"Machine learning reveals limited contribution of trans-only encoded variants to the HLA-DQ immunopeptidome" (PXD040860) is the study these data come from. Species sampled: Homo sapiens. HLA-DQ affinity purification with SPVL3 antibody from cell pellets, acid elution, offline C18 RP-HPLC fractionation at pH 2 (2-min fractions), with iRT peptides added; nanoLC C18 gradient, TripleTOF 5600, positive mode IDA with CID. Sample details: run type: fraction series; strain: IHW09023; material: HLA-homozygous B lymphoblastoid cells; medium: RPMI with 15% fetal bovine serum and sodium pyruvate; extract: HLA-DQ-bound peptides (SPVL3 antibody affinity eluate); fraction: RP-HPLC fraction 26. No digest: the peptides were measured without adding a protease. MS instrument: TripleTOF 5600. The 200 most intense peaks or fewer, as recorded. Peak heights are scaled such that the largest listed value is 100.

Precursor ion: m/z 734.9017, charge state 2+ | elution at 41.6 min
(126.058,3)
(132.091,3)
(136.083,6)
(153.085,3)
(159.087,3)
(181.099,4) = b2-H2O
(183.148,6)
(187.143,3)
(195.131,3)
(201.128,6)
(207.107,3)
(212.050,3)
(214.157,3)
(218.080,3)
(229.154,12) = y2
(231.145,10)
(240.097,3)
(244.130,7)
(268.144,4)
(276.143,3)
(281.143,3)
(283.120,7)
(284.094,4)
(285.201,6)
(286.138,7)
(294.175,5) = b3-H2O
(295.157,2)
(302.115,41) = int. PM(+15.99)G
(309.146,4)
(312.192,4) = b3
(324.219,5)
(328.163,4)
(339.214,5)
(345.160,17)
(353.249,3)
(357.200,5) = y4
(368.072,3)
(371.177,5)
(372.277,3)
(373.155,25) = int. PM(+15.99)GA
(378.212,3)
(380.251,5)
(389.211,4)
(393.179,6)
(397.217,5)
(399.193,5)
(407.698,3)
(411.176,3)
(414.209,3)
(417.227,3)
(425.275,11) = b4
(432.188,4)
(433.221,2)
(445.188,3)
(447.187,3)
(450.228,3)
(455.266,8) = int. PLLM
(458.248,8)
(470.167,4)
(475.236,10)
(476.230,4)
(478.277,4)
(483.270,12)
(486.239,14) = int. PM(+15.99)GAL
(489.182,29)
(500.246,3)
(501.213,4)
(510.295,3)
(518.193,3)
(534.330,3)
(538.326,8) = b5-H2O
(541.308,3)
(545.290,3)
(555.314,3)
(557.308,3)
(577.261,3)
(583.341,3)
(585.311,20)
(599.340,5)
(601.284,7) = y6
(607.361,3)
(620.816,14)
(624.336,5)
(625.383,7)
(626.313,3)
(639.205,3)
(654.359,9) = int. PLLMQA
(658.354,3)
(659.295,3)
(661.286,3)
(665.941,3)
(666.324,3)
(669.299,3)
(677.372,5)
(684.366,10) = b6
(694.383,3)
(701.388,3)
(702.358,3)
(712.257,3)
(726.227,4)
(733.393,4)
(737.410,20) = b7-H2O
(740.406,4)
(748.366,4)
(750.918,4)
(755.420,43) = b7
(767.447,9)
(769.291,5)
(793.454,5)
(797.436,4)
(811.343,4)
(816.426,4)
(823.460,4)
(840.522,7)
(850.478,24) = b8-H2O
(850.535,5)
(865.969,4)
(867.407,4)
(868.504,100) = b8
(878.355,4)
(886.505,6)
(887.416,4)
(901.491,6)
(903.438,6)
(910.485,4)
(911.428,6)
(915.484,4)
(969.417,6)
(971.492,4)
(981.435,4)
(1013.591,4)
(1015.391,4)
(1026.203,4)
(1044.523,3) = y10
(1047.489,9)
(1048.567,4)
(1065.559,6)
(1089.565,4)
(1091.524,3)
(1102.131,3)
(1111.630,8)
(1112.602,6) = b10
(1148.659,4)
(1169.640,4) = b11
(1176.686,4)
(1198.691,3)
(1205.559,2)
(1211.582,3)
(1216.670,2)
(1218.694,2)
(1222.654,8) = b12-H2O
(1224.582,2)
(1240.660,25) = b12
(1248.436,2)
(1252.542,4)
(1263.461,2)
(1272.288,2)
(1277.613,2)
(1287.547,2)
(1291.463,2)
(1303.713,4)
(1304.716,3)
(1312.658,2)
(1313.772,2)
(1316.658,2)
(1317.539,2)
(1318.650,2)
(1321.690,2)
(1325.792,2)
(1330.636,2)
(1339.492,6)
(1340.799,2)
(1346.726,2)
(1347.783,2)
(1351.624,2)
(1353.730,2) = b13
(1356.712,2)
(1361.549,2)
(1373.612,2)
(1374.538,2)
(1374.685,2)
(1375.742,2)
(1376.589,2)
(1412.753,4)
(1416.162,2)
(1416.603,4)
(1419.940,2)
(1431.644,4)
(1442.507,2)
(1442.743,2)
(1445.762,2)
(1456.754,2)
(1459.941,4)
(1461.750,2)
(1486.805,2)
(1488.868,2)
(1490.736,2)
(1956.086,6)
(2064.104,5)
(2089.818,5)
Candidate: TPLLMQALPM(+15.99)GALP 99%
PTMs: oxidation on M10
Calculated mass: 1467.7829 Da
Intensity explained: 35%
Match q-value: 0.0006
From protein: HLA class II histocompatibility antigen gamma chain (CD74, P04233)
Protein positions: 111-124
Order taken from the database: T1-L3, M5-Q6, P9-M10